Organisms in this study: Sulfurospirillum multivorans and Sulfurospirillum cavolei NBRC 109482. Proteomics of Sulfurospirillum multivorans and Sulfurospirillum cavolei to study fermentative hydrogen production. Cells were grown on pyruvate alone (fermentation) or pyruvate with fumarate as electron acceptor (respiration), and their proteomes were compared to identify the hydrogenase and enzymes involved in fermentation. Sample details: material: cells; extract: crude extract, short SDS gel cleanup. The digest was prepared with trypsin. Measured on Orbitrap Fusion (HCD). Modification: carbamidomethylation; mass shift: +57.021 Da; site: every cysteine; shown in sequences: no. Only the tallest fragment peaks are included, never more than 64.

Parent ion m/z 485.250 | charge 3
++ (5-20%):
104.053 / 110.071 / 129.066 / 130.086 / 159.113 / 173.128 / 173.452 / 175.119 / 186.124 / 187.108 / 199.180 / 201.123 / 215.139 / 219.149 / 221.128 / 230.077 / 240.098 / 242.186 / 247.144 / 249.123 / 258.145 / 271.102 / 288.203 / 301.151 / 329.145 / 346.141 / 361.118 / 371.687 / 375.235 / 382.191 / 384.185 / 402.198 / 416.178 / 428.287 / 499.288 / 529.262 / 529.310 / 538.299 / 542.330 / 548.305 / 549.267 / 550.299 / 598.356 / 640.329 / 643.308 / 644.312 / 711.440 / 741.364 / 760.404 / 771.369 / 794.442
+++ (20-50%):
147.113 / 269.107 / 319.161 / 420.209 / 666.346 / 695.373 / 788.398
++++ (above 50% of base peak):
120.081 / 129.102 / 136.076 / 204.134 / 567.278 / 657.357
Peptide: KLSVNDMVFTDGK (confidence 99%)
Modified residues: none | Matched intensity: 68% | Bonds covered: 10 of 12 | Measured neutral mass: 1452.728 Da
Fragment annotation: y1 +K (147.113), y2 +G (204.134), y3 +D (319.161), y4 +T (420.209), y5 +F (567.278), y6 +V (666.346), b2 +KL (242.186), b4 +SV (428.287), b5 +N (542.330), b6 +D (657.357), b7 +M (788.398), y1-H2O (129.102), y1-NH3 (130.086), y2-H2O (186.124), y2-NH3 (187.108), y3-H2O (301.151), y4-H2O (402.198), y5-H2O (549.267), b6-NH3 (640.329), b7-NH3 (771.369), a7 (760.404), internal LS-CO (173.128), internal LS (201.123), internal VF-CO (219.149), internal FT-CO (221.128), internal ND (230.077), internal VF (247.144), internal FT (249.123), internal VND (329.145), internal DMV (346.141), internal NDM (361.118), internal SVND (416.178), immonium M (104.053), immonium F (120.081)